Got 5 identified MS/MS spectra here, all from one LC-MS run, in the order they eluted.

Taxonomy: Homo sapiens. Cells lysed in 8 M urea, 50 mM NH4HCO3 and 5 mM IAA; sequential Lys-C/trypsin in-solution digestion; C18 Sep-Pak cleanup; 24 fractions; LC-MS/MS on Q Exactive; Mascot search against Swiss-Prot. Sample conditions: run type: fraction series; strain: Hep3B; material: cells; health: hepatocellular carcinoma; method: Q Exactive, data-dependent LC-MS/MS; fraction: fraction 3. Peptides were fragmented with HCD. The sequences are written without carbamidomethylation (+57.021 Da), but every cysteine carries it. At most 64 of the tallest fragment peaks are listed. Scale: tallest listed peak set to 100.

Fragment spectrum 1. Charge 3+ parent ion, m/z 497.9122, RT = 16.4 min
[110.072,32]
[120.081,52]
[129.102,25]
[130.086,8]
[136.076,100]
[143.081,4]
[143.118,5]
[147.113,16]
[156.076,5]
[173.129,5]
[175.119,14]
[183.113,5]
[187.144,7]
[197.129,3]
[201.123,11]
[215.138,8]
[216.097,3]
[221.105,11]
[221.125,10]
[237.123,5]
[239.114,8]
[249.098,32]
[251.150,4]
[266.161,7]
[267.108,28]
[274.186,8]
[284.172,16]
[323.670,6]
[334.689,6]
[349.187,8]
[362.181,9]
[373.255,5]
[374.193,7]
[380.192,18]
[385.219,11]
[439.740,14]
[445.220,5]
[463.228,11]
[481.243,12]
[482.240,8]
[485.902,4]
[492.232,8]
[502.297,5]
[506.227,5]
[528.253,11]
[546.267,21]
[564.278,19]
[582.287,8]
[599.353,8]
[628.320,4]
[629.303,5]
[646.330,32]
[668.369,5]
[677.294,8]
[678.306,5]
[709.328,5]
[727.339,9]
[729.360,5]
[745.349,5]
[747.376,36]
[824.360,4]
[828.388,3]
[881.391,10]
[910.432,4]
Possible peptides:
  EHITTYTFNTHK - very strong, 99%
Error: -0.4 ppm; Protein match: Centromere protein V (CENPV, Q7Z7K6); Residues whose order the peaks leave open: E1-H2, F8-N9
Fragment matches:
[110.072,32] "imm. H"
[120.081,52] "imm. F"
[129.102,25] "y1-18"
[130.086,8] "y1-17"
[136.076,100] "imm. Y"
[143.081,4] "n/a"
[143.118,5] "n/a"
[147.113,16] "y1"
[156.076,5] "n/a"
[173.129,5] "n/a"
[175.119,14] "n/a"
[183.113,5] "n/a"
[187.144,7] "internal-IT-28"
[197.129,3] "internal-IT-18"
[201.123,11] "n/a"
[215.138,8] "internal-IT"
[216.097,3] "internal-NT"
[221.105,11] "n/a"
[221.125,10] "n/a"
[237.123,5] "n/a"
[239.114,8] "a2"
[249.098,32] "b2-18"
[251.150,4] "internal-HI"
[266.161,7] "y2-18"
[267.108,28] "b2"
[274.186,8] "n/a"
[284.172,16] "y2"
[323.670,6] "y5(2+)"
[334.689,6] "n/a"
[349.187,8] "n/a"
[362.181,9] "b3-18"
[373.255,5] "n/a"
[374.193,7] "y6(2+)"
[380.192,18] "b3"
[385.219,11] "y3"
[439.740,14] "n/a"
[445.220,5] "n/a"
[463.228,11] "b4-18"
[481.243,12] "b4"
[482.240,8] "y4-17"
[485.902,4] "n/a"
[492.232,8] "p-17(3+)"
[502.297,5] "n/a"
[506.227,5] "n/a"
[528.253,11] "n/a"
[546.267,21] "n/a"
[564.278,19] "b5-18"
[582.287,8] "b5"
[599.353,8] "n/a"
[628.320,4] "y5-18"
[629.303,5] "y5-17"
[646.330,32] "y5"
[668.369,5] "n/a"
[677.294,8] "n/a"
[678.306,5] "n/a"
[709.328,5] "n/a"
[727.339,9] "b6-18"
[729.360,5] "y6-18"
[745.349,5] "b6"
[747.376,36] "y6"
[824.360,4] "n/a"
[828.388,3] "b7-18"
[881.391,10] "n/a"
[910.432,4] "y7"

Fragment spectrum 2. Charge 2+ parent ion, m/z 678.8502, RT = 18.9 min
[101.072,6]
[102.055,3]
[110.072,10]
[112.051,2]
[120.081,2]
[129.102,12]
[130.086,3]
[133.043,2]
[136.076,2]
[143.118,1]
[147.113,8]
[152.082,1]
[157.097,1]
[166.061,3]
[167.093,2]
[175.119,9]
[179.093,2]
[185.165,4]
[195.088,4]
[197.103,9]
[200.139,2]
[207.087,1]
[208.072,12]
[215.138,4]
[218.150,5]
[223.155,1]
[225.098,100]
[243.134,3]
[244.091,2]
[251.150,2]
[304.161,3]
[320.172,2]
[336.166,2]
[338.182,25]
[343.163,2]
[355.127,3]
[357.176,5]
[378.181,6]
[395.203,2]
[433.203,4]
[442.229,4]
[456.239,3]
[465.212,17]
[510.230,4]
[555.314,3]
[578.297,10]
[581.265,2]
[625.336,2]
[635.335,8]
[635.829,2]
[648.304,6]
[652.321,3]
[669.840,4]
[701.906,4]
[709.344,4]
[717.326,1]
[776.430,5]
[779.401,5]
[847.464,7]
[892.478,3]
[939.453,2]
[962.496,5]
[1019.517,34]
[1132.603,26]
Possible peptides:
  SHIGDAVVISCAK - very strong, 99%
Error: -0.7 ppm; Protein match: Proliferating cell nuclear antigen (PCNA, P12004); Residues whose order the peaks leave open: none
Fragment matches:
[101.072,6] "n/a"
[102.055,3] "n/a"
[110.072,10] "imm. H"
[112.051,2] "n/a"
[120.081,2] "n/a"
[129.102,12] "y1-18"
[130.086,3] "y1-17"
[133.043,2] "imm. C(cam)"
[136.076,2] "n/a"
[143.118,1] "n/a"
[147.113,8] "y1"
[152.082,1] "n/a"
[157.097,1] "n/a"
[166.061,3] "n/a"
[167.093,2] "n/a"
[175.119,9] "n/a"
[179.093,2] "n/a"
[185.165,4] "n/a"
[195.088,4] "n/a"
[197.103,9] "a2"
[200.139,2] "y2-18"
[207.087,1] "b2-18"
[208.072,12] "n/a"
[215.138,4] "n/a"
[218.150,5] "y2"
[223.155,1] "internal-HI-28"
[225.098,100] "b2"
[243.134,3] "n/a"
[244.091,2] "internal-GDA"
[251.150,2] "internal-HI"
[304.161,3] "n/a"
[320.172,2] "b3-18"
[336.166,2] "n/a"
[338.182,25] "b3"
[343.163,2] "internal-GDAV"
[355.127,3] "n/a"
[357.176,5] "internal-IGDA"
[378.181,6] "y3"
[395.203,2] "b4"
[433.203,4] "n/a"
[442.229,4] "n/a"
[456.239,3] "n/a"
[465.212,17] "y4"
[510.230,4] "b5"
[555.314,3] "n/a"
[578.297,10] "y5"
[581.265,2] "b6"
[625.336,2] "n/a"
[635.335,8] "y12(2+)"
[635.829,2] "n/a"
[648.304,6] "n/a"
[652.321,3] "n/a"
[669.840,4] "p-18(2+)"
[701.906,4] "n/a"
[709.344,4] "n/a"
[717.326,1] "n/a"
[776.430,5] "y7"
[779.401,5] "b8"
[847.464,7] "y8"
[892.478,3] "n/a"
[939.453,2] "n/a"
[962.496,5] "y9"
[1019.517,34] "y10"
[1132.603,26] "y11"

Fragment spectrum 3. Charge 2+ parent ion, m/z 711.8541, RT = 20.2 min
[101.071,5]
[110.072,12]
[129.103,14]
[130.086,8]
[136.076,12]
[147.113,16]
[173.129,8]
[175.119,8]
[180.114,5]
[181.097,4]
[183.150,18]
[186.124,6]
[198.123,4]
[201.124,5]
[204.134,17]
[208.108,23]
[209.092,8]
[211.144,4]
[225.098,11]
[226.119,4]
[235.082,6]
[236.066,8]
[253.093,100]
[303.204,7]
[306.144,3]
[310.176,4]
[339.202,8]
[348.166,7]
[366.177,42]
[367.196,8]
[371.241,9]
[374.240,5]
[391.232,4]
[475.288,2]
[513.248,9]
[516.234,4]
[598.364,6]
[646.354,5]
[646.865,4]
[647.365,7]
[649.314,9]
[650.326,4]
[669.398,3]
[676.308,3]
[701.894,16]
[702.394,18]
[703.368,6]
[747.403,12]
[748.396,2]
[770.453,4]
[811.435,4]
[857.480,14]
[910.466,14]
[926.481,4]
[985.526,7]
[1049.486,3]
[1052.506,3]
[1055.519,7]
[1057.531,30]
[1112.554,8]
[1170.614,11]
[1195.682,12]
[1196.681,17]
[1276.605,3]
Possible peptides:
  DHIFYTGNTAVGK - very strong, 99%
Error: -0.2 ppm; Protein match: Aldehyde dehydrogenase family 3 member A2 (ALDH3A2, P51648); Residues whose order the peaks leave open: D1-H2, G7-N8
Fragment matches:
[101.071,5] "n/a"
[110.072,12] "imm. H"
[129.103,14] "y1-18"
[130.086,8] "y1-17"
[136.076,12] "imm. Y"
[147.113,16] "y1"
[173.129,8] "n/a"
[175.119,8] "n/a"
[180.114,5] "n/a"
[181.097,4] "n/a"
[183.150,18] "n/a"
[186.124,6] "y2-18"
[198.123,4] "n/a"
[201.124,5] "n/a"
[204.134,17] "y2"
[208.108,23] "n/a"
[209.092,8] "n/a"
[211.144,4] "n/a"
[225.098,11] "a2"
[226.119,4] "n/a"
[235.082,6] "b2-18"
[236.066,8] "n/a"
[253.093,100] "b2"
[303.204,7] "y3"
[306.144,3] "n/a"
[310.176,4] "n/a"
[339.202,8] "n/a"
[348.166,7] "b3-18"
[366.177,42] "b3"
[367.196,8] "n/a"
[371.241,9] "n/a"
[374.240,5] "y4"
[391.232,4] "n/a"
[475.288,2] "y5"
[513.248,9] "b4"
[516.234,4] "b9-18(2+)"
[598.364,6] "n/a"
[646.354,5] "y7"
[646.865,4] "n/a"
[647.365,7] "n/a"
[649.314,9] "n/a"
[650.326,4] "n/a"
[669.398,3] "n/a"
[676.308,3] "b5"
[701.894,16] "n/a"
[702.394,18] "n/a"
[703.368,6] "n/a"
[747.403,12] "y8"
[748.396,2] "n/a"
[770.453,4] "n/a"
[811.435,4] "n/a"
[857.480,14] "n/a"
[910.466,14] "y9"
[926.481,4] "n/a"
[985.526,7] "n/a"
[1049.486,3] "n/a"
[1052.506,3] "n/a"
[1055.519,7] "n/a"
[1057.531,30] "y10"
[1112.554,8] "n/a"
[1170.614,11] "y11"
[1195.682,12] "n/a"
[1196.681,17] "n/a"
[1276.605,3] "b12"

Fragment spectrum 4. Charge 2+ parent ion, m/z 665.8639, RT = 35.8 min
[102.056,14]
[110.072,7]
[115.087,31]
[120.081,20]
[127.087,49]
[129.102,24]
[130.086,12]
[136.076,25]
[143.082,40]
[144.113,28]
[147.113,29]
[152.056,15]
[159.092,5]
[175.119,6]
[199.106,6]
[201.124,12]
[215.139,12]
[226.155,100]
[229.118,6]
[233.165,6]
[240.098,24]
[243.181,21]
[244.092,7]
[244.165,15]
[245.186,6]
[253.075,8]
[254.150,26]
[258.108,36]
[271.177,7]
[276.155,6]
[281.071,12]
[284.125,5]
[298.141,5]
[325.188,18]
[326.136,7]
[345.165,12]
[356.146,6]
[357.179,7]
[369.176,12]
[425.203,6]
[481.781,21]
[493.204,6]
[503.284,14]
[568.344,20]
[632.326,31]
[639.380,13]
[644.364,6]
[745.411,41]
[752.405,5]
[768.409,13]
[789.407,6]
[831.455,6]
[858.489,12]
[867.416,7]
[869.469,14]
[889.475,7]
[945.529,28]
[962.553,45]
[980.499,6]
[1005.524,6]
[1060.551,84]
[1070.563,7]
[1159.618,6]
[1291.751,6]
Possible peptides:
  (+43.01)-KVDSLLENLEK - strong, 95%
Error: -0.6 ppm; Residues whose order the peaks leave open: N8-L9
Fragment matches:
[102.056,14] "imm. E"
[110.072,7] "n/a"
[115.087,31] "n/a"
[120.081,20] "n/a"
[127.087,49] "n/a"
[129.102,24] "y1-18"
[130.086,12] "y1-17"
[136.076,25] "n/a"
[143.082,40] "n/a"
[144.113,28] "a1"
[147.113,29] "y1"
[152.056,15] "n/a"
[159.092,5] "n/a"
[175.119,6] "n/a"
[199.106,6] "n/a"
[201.124,12] "n/a"
[215.139,12] "n/a"
[226.155,100] "n/a"
[229.118,6] "n/a"
[233.165,6] "n/a"
[240.098,24] "n/a"
[243.181,21] "a2"
[244.092,7] "n/a"
[244.165,15] "n/a"
[245.186,6] "n/a"
[253.075,8] "n/a"
[254.150,26] "b2-17"
[258.108,36] "n/a"
[271.177,7] "b2"
[276.155,6] "y2"
[281.071,12] "n/a"
[284.125,5] "n/a"
[298.141,5] "n/a"
[325.188,18] "n/a"
[326.136,7] "n/a"
[345.165,12] "n/a"
[356.146,6] "n/a"
[357.179,7] "internal-LEN"
[369.176,12] "b3-17"
[425.203,6] "n/a"
[481.781,21] "n/a"
[493.204,6] "n/a"
[503.284,14] "y4"
[568.344,20] "n/a"
[632.326,31] "y5"
[639.380,13] "n/a"
[644.364,6] "n/a"
[745.411,41] "y6"
[752.405,5] "n/a"
[768.409,13] "n/a"
[789.407,6] "n/a"
[831.455,6] "n/a"
[858.489,12] "y7"
[867.416,7] "n/a"
[869.469,14] "n/a"
[889.475,7] "n/a"
[945.529,28] "y8"
[962.553,45] "n/a"
[980.499,6] "n/a"
[1005.524,6] "n/a"
[1060.551,84] "y9"
[1070.563,7] "n/a"
[1159.618,6] "y10"
[1291.751,6] "n/a"

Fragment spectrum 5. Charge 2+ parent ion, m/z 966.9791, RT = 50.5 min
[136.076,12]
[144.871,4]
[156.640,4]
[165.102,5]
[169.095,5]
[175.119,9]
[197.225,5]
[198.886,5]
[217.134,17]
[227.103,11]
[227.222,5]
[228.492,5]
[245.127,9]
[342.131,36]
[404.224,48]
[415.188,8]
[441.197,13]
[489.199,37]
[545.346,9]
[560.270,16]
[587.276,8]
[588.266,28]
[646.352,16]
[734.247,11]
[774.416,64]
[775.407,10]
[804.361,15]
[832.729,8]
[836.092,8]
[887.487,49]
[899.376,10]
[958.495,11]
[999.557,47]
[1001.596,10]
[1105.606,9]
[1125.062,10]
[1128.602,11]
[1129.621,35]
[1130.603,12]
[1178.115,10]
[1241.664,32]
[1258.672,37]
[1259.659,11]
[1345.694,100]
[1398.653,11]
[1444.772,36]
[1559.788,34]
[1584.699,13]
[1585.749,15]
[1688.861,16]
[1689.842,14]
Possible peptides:
  FPEDVSEELIQEITQR - very strong, 99%
Error: -2.1 ppm; Protein match: Radixin (RDX, P35241); Residues whose order the peaks leave open: F1-P2, E8-L9, E12-I13, T14-Q15
Fragment matches:
[136.076,12] "n/a"
[144.871,4] "n/a"
[156.640,4] "n/a"
[165.102,5] "n/a"
[169.095,5] "n/a"
[175.119,9] "y1"
[197.225,5] "n/a"
[198.886,5] "n/a"
[217.134,17] "a2"
[227.103,11] "internal-PE"
[227.222,5] "n/a"
[228.492,5] "n/a"
[245.127,9] "b2"
[342.131,36] "internal-PED"
[404.224,48] "y3"
[415.188,8] "n/a"
[441.197,13] "internal-PEDV"
[489.199,37] "b4"
[545.346,9] "n/a"
[560.270,16] "a5"
[587.276,8] "n/a"
[588.266,28] "b5"
[646.352,16] "y5"
[734.247,11] "n/a"
[774.416,64] "y6"
[775.407,10] "n/a"
[804.361,15] "n/a"
[832.729,8] "n/a"
[836.092,8] "n/a"
[887.487,49] "y7"
[899.376,10] "n/a"
[958.495,11] "n/a"
[999.557,47] "n/a"
[1001.596,10] "n/a"
[1105.606,9] "n/a"
[1125.062,10] "n/a"
[1128.602,11] "n/a"
[1129.621,35] "y9"
[1130.603,12] "n/a"
[1178.115,10] "n/a"
[1241.664,32] "n/a"
[1258.672,37] "y10"
[1259.659,11] "n/a"
[1345.694,100] "y11"
[1398.653,11] "b12-18"
[1444.772,36] "y12"
[1559.788,34] "y13"
[1584.699,13] "n/a"
[1585.749,15] "n/a"
[1688.861,16] "n/a"
[1689.842,14] "n/a"